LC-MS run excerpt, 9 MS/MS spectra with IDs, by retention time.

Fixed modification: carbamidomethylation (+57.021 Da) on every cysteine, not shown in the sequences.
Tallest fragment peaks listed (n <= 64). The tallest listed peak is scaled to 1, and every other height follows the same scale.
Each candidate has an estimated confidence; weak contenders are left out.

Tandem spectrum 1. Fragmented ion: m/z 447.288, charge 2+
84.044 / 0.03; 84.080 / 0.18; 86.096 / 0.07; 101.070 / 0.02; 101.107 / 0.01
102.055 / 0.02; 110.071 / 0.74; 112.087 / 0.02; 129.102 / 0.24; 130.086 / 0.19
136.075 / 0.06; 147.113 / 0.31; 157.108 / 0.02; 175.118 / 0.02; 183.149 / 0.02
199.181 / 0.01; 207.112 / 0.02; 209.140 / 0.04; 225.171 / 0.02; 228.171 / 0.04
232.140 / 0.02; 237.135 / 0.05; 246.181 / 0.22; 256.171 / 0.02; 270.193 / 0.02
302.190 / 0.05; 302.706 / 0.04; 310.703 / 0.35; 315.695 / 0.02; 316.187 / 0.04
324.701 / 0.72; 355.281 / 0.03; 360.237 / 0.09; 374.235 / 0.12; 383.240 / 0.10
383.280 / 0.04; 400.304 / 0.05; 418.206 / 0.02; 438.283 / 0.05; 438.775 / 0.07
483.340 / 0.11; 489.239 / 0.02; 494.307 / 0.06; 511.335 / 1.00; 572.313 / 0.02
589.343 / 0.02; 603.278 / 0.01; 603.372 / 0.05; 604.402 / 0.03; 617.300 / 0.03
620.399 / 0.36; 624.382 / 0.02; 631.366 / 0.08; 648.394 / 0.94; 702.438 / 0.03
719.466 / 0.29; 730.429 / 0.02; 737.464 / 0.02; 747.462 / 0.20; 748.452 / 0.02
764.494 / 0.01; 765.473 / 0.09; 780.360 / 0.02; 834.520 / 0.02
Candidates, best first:
  RLLQHVK 99%
Mods: none | Cleavages seen: 6 of 6 | Observed mass: 892.561 Da
Ion assignments: 147.11 y1; 246.18 y2; 383.24 y3; 624.38 y5; 737.46 y6; 270.19 b2; 383.28 b3; 511.34 b4; 256.17 b4++; 648.39 b5; 324.70 b5++; 747.46 b6; 374.24 b6++; 129.10 y1-H2O; 130.09 y1-NH3; 228.17 y2-H2O; 494.31 b4-NH3; 631.37 b5-NH3; 315.70 b5-H2O++; 316.19 b5-NH3++; 730.43 b6-NH3; 355.28 a3; 483.34 a4; 620.40 a5; 719.47 a6; 438.28 prec-H2O++; 438.78 prec-NH3++; 209.14 internal HV-CO; 237.14 internal HV; 84.04 immonium Q-NH3; 84.08 immonium K-NH3; 86.10 immonium L/I; 101.07 immonium Q; 101.11 immonium K; 110.07 immonium H; 112.09 immonium R-NH3

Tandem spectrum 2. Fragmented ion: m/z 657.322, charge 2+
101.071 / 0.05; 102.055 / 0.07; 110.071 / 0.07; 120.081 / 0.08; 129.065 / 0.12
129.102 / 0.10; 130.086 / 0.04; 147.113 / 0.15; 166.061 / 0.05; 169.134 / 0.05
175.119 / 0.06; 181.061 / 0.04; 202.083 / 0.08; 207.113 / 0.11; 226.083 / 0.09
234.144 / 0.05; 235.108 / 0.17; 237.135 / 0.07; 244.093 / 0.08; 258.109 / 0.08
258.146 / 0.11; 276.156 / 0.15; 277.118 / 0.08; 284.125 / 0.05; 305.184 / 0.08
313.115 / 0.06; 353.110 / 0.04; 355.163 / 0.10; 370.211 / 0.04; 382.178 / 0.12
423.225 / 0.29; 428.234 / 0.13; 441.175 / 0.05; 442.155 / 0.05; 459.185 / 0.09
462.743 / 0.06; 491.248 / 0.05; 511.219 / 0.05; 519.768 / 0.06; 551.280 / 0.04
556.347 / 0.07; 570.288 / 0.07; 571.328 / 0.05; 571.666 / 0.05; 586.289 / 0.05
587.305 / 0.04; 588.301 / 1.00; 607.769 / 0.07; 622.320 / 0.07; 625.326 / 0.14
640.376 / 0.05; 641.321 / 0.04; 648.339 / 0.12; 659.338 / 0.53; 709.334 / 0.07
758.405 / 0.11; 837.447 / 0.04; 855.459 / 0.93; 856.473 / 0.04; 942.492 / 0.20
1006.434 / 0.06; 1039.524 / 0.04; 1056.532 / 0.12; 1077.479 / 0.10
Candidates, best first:
  GAENSPVAPGEASK 99%
Mods: none | Cleavages seen: 11 of 13 | Observed mass: 1312.629 Da
Ion assignments: 147.11 y1; 234.14 y2; 305.18 y3; 491.25 y5; 588.30 y6; 659.34 y7; 758.41 y8; 855.46 y9; 428.23 y9++; 942.49 y10; 1056.53 y11; 129.07 b2; 258.11 b3; 459.19 b5; 129.10 y1-H2O; 130.09 y1-NH3; 570.29 y6-H2O; 641.32 y7-H2O; 837.45 y9-H2O; 462.74 y10-H2O++; 519.77 y11-H2O++; 441.18 b5-H2O; 442.16 b5-NH3; 101.07 a2; 202.08 internal NS; 226.08 internal EN-H2O; 244.09 internal EN; 284.13 internal PGE; 355.16 internal APGE; 551.28 internal PVAPGE; 102.06 immonium E

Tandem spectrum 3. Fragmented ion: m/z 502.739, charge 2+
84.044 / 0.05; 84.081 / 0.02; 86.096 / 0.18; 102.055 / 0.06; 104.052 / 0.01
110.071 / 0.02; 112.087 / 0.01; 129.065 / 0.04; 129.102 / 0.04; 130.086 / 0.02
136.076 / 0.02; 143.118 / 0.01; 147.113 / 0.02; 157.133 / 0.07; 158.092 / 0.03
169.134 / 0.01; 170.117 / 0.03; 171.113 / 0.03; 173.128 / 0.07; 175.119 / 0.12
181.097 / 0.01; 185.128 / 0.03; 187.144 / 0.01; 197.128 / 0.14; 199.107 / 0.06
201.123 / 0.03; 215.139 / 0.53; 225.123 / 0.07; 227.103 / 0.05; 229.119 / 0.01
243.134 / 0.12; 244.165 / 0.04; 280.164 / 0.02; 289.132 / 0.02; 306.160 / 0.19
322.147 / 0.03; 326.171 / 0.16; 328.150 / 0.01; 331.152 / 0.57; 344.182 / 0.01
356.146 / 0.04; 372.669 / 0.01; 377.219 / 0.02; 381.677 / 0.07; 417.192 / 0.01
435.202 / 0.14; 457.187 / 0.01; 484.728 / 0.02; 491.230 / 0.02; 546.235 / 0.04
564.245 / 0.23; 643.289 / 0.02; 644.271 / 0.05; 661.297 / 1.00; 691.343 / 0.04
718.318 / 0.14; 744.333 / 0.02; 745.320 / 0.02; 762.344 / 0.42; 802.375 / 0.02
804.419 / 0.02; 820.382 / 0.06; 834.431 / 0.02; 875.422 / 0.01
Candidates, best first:
  EITPEEMR 99%
Mods: none | Cleavages seen: 7 of 7 | Observed mass: 1003.463 Da
Ion assignments: 175.12 y1; 306.16 y2; 435.20 y3; 564.25 y4; 661.30 y5; 331.15 y5++; 762.34 y6; 381.68 y6++; 875.42 y7; 243.13 b2; 344.18 b3; 158.09 y1-NH3; 289.13 y2-NH3; 417.19 y3-H2O; 546.24 y4-H2O; 643.29 y5-H2O; 644.27 y5-NH3; 322.15 y5-H2O++; 744.33 y6-H2O; 745.32 y6-NH3; 372.67 y6-H2O++; 225.12 b2-H2O; 326.17 b3-H2O; 102.06 a1; 215.14 a2; 171.11 internal TP-CO; 181.10 internal TP-H2O; 199.11 internal TP; 227.10 internal PE; 328.15 internal TPE; 356.15 internal PEE; 84.04 immonium E-H2O; 86.10 immonium L/I; 104.05 immonium M; 112.09 immonium R-NH3

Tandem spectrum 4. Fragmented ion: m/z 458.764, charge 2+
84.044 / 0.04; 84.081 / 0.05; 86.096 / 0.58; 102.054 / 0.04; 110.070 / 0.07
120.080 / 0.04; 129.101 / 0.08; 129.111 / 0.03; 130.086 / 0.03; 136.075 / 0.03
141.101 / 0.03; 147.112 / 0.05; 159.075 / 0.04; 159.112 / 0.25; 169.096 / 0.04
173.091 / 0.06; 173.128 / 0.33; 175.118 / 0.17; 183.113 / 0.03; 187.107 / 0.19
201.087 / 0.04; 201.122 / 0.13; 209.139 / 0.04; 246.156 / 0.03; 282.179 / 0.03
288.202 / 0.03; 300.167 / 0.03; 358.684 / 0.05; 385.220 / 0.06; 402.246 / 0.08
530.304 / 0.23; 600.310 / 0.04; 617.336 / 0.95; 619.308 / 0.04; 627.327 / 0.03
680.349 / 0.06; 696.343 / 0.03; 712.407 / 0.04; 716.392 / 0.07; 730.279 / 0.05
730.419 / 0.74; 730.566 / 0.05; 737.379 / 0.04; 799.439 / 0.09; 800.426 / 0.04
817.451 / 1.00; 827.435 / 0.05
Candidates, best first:
  VSLSQNLR 99%
Mods: none | Cleavages seen: 7 of 7 | Observed mass: 915.513 Da
Ion assignments: 175.12 y1; 288.20 y2; 402.25 y3; 530.30 y4; 617.34 y5; 730.42 y6; 817.45 y7; 187.11 b2; 385.22 y3-NH3; 600.31 y5-NH3; 300.17 y5-H2O++; 712.41 y6-H2O; 799.44 y7-H2O; 800.43 y7-NH3; 169.10 b2-H2O; 282.18 b3-H2O; 159.11 a2; 173.13 internal SL-CO; 183.11 internal SL-H2O; 201.12 internal SL; 84.04 immonium Q-NH3; 86.10 immonium L/I

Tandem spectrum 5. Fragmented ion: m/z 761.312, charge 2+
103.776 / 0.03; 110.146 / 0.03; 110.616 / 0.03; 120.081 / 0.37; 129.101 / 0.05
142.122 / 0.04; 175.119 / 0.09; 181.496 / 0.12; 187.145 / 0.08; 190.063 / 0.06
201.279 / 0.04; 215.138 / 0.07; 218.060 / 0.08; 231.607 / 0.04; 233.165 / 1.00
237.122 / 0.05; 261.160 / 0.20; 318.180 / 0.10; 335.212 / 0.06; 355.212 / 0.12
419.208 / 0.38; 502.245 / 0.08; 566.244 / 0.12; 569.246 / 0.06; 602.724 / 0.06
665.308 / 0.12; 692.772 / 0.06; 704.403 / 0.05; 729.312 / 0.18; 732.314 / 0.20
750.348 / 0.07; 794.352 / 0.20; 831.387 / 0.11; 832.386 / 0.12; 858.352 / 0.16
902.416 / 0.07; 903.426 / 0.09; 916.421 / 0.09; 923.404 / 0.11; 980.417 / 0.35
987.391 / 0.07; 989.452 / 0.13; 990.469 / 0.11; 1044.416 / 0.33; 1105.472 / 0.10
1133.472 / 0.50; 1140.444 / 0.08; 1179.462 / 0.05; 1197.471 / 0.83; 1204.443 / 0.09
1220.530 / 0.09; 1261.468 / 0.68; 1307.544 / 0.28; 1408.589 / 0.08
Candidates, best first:
  FIGCGEEYM[Oxidation]PM[Oxidation]R 99%
Mods: oxidation on M9 and oxidation on M11 | Cleavages seen: 9 of 11 | Observed mass: 1520.609 Da
Ion assignments: 175.12 y1; 419.21 y3; 566.24 y4; 729.31 y5; 858.35 y6; 987.39 y7; 1044.42 y8; 1204.44 y9; 602.72 y9++; 1261.47 y10; 261.16 b2; 318.18 b3; 355.21 y3-CH4SO; 502.25 y4-CH4SO; 665.31 y5-CH4SO; 794.35 y6-CH4SO; 980.42 y8-CH4SO; 1140.44 y9-CH4SO; 1197.47 y10-CH4SO; 233.17 a2; 218.06 internal GC; 120.08 immonium F

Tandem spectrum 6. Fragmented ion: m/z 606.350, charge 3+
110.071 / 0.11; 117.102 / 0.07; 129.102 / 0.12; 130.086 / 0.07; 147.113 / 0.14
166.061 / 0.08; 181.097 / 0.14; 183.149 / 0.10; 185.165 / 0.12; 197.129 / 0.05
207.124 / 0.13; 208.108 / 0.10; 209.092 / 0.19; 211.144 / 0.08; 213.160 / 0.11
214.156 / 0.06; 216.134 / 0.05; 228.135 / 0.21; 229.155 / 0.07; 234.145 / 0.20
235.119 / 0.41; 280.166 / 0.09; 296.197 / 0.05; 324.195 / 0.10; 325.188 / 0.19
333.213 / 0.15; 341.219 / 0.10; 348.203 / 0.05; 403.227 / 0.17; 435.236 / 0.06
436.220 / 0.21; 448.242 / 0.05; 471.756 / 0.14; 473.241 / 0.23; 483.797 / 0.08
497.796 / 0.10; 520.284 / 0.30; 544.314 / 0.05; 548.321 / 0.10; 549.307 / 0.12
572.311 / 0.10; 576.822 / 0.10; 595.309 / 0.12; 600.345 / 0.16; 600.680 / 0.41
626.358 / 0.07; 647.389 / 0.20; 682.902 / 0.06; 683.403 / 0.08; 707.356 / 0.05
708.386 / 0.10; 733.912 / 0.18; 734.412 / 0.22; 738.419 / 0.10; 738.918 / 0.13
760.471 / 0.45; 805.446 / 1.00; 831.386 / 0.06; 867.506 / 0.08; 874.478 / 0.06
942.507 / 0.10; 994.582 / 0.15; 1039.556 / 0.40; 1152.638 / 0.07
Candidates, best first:
  QPVQIVLPHPLFDVSK 99%
Mods: none | Cleavages seen: 13 of 15 | Observed mass: 1816.028 Da
Ion assignments: 147.11 y1; 234.15 y2; 333.21 y3; 448.24 y4; 595.31 y5; 708.39 y6; 805.45 y7; 403.23 y7++; 942.51 y8; 471.76 y8++; 1039.56 y9; 520.28 y9++; 1152.64 y10; 576.82 y10++; 626.36 y11++; 682.90 y12++; 325.19 b3; 129.10 y1-H2O; 130.09 y1-NH3; 216.13 y2-H2O; 738.42 y13-NH3++; 208.11 b2-H2O; 209.09 b2-NH3; 435.24 b4-H2O; 436.22 b4-NH3; 548.32 b5-H2O; 549.31 b5-NH3; 647.39 b6-H2O; 760.47 b7-H2O; 994.58 b9-H2O; 497.80 b9-H2O++; 733.91 b13-H2O++; 734.41 b13-NH3++; 600.35 prec-H2O+++; 600.68 prec-NH3+++; 183.15 internal LP-CO; 185.17 internal IV-CO; 197.13 internal PV; 207.12 internal PH-CO; 211.14 internal LP; 213.16 internal IV; 228.14 internal VQ; 235.12 internal PH; 341.22 internal VQI; 348.20 internal LPH; 473.24 internal PLFD; 572.31 internal PLFDV; 707.36 internal PHPLFD; 110.07 immonium H; 683.40 y12++ isotope; 738.92 y13-NH3++ isotope

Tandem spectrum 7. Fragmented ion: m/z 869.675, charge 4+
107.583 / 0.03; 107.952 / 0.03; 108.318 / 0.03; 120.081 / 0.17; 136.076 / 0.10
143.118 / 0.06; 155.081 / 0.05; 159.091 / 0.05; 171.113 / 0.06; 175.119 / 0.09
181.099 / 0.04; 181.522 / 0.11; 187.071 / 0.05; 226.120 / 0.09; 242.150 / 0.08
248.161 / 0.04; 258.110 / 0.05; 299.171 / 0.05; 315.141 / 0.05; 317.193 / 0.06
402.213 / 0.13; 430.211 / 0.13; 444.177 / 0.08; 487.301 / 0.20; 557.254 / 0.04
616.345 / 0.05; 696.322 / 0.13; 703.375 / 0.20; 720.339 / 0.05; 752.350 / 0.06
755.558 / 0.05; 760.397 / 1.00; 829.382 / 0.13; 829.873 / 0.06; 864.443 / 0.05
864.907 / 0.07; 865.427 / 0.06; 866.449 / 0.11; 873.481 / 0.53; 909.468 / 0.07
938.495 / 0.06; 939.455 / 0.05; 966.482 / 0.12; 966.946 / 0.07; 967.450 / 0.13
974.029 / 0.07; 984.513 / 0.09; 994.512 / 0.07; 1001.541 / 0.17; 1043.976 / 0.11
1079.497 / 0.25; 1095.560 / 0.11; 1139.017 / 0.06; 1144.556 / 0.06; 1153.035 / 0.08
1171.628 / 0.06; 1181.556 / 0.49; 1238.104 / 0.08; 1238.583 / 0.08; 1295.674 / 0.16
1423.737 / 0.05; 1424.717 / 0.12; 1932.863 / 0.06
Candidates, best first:
  GPAGFPDTEESPSHLHGAALDAFGLQLGSEGLAAR 90%
Mods: none | Cleavages seen: 15 of 34 | Observed mass: 3474.671 Da
Ion assignments: 175.12 y1; 317.19 y3; 487.30 y5; 616.35 y6; 703.38 y7; 760.40 y8; 873.48 y9; 1001.54 y10; 155.08 b2; 226.12 b3; 430.21 b5; 1043.98 b21++; 696.32 b21+++; 1079.50 b22++; 1153.04 b23++; 1181.56 b24++; 1238.10 b25++; 984.51 y10-NH3; 402.21 a5; 865.43 prec-NH3++++; 143.12 internal GL-CO; 171.11 internal GL; 187.07 internal DA; 242.15 internal LQ; 299.17 internal GLQ; 120.08 immonium F

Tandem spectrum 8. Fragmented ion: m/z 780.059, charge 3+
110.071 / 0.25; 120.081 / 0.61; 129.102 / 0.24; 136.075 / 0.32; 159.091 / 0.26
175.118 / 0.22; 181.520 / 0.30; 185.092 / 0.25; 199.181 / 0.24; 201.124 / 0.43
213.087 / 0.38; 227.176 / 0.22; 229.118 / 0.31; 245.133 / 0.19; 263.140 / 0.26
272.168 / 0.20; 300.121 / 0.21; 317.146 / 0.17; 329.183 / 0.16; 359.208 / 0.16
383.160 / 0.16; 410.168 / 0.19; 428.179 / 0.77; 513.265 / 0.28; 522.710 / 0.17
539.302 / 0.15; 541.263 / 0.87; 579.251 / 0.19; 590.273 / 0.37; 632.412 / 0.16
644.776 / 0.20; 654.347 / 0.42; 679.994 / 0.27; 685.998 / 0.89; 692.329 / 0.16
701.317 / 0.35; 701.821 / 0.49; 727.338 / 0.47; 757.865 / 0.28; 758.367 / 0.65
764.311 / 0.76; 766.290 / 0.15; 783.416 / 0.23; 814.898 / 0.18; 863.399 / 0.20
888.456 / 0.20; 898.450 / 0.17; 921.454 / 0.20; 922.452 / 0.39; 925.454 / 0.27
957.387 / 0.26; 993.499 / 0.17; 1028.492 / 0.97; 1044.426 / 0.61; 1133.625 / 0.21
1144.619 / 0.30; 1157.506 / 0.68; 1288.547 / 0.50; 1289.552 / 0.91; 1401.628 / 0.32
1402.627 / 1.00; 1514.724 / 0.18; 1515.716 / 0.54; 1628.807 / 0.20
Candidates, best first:
  LGIPDSQIILMLSDDHACSPR 98%
Mods: only the fixed ones | Cleavages seen: 11 of 20 | Observed mass: 2337.155 Da
Ion assignments: 175.12 y1; 272.17 y2; 359.21 y3; 590.27 y5; 727.34 y6; 957.39 y8; 1044.43 y9; 522.71 y9++; 1157.51 y10; 579.25 y10++; 1288.55 y11; 644.78 y11++; 1401.63 y12; 701.32 y12++; 1514.72 y13; 757.87 y13++; 300.12 internal PDS; 329.18 internal SQI; 428.18 internal PDSQ; 541.26 internal PDSQI; 654.35 internal PDSQII; 110.07 immonium H; 701.82 y12++ isotope

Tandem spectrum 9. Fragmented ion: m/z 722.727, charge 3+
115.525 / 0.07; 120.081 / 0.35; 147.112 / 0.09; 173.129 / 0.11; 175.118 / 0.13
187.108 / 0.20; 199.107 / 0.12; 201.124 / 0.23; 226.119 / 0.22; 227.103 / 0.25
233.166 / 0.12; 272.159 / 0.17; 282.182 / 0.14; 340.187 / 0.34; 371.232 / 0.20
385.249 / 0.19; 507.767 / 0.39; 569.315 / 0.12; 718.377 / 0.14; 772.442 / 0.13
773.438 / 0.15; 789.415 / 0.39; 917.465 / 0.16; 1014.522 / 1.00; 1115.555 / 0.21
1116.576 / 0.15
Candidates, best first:
  VSLALPEIVETPQAAEETLR 90%
Mods: none | Cleavages seen: 8 of 19 | Observed mass: 2165.159 Da
Ion assignments: 175.12 y1; 718.38 y6; 789.42 y7; 917.47 y8; 1014.52 y9; 507.77 y9++; 1115.56 y10; 187.11 b2; 371.23 b4; 282.18 b3-H2O; 173.13 internal SL-CO; 199.11 internal TP; 201.12 internal SL; 226.12 internal PQ; 227.10 internal PE; 340.19 internal LPE; 385.25 internal SLAL

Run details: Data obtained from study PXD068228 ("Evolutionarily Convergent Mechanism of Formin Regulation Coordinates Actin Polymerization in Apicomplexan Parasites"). Origin (species): Toxoplasma gondii ME49. Sample details: strain: ME49; extract: in-gel tryptic digest. The digest was prepared with trypsin. Instrument = Orbitrap Eclipse.